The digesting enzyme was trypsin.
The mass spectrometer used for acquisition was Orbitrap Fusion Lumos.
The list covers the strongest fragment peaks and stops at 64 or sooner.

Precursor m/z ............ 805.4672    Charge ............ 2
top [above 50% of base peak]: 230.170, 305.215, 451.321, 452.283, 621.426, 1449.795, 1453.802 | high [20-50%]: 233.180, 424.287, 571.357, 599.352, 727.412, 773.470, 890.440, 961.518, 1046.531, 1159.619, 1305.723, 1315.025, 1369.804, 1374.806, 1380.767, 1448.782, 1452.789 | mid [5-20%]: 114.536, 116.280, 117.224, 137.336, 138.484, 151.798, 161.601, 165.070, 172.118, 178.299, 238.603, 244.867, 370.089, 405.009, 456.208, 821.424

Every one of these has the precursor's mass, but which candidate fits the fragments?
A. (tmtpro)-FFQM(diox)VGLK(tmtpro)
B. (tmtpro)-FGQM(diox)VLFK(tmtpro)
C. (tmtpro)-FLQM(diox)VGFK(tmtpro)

Answer A: (tmtpro)-FFQM(diox)VGLK(tmtpro). How many b and y ions does each candidate match? 8 for A, 3 for B and 3 for C.

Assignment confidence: 90%
Fragment annotation: 305.215: cleaved tag, 424.287: a1, 451.321: y1, 452.283: b1, 571.357: a2, 599.352: b2, 621.426: y3, 727.412: b3, 890.440: b4, 1046.531: b6, 1159.619: b7